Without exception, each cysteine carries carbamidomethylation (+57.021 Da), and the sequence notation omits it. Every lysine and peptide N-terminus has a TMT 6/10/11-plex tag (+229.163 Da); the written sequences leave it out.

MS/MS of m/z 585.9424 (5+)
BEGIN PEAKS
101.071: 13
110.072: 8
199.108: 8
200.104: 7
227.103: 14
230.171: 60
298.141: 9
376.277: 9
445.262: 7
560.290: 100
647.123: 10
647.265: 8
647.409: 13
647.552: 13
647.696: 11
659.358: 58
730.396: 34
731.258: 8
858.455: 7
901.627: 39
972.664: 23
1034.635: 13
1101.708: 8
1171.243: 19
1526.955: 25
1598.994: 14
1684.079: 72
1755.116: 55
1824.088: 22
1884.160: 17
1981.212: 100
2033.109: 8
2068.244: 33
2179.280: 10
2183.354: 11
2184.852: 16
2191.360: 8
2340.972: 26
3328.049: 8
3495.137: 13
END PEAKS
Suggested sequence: NTDVAQSPEAPKQEAPAKK (0.99)
Chemical formula: C117[13C]16H221N29[15N]4O39
Calculated monoisotopic mass: 2924.6743 Da
Precursor mass error: +0.5 ppm
Intensity explained: 74%
Bond coverage: 13 of 18
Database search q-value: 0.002
Protein match: Ribosome-binding protein 1 (RRBP1, Q9P2E9)
Location: 609-627
Organism: Homo sapiens
Precursor neutral mass: 2924.676 Da
Stretches of unproven order: N1-T2, P11-Q13, P16-K18
Explained peaks:
BEGIN PEAKS
101.071: 13 "Q immonium"
110.072: 8 "unknown"
199.108: 8 "PE-28 internal"
200.104: 7 "AQ internal"
227.103: 14 "PE internal"
230.171: 60 "whole tag"
298.141: 9 "PEA internal"
376.277: 9 "y(1)"
445.262: 7 "b(2)"
560.290: 100 "b(3)"
647.123: 10 "unknown"
647.265: 8 "unknown"
647.409: 13 "unknown"
647.552: 13 "unknown"
647.696: 11 "unknown"
659.358: 58 "b(4)"
730.396: 34 "b(5)"
731.258: 8 "unknown"
858.455: 7 "b(6)"
901.627: 39 "y(4)"
972.664: 23 "y(5)"
1034.635: 13 "y(13)(2+)"
1101.708: 8 "y(6)"
1171.243: 19 "unknown"
1526.955: 25 "unknown"
1598.994: 14 "unknown"
1684.079: 72 "y(9)"
1755.116: 55 "y(10)"
1824.088: 22 "unknown"
1884.160: 17 "y(11)"
1981.212: 100 "y(12)"
2033.109: 8 "unknown"
2068.244: 33 "y(13)"
2179.280: 10 "y(14)-17"
2183.354: 11 "unknown"
2184.852: 16 "unknown"
2191.360: 8 "unknown"
2340.972: 26 "unknown"
3328.049: 8 "unknown"
3495.137: 13 "unknown"
END PEAKS

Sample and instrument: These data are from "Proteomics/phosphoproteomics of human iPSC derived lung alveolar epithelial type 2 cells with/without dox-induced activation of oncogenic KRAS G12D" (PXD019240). Sample source (organism): Homo sapiens. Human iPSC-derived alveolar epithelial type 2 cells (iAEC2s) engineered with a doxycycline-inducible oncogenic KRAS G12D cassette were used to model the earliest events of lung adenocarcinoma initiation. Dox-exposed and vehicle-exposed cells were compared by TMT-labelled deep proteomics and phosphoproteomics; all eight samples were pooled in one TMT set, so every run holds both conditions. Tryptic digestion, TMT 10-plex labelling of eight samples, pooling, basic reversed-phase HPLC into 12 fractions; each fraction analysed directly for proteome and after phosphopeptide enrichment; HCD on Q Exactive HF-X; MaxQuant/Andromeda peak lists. Digested with trypsin. The peptides were measured on Q Exactive HF-X. Peaks come from MaxQuant's processed lists, in which most multiply charged fragments are given as 1+.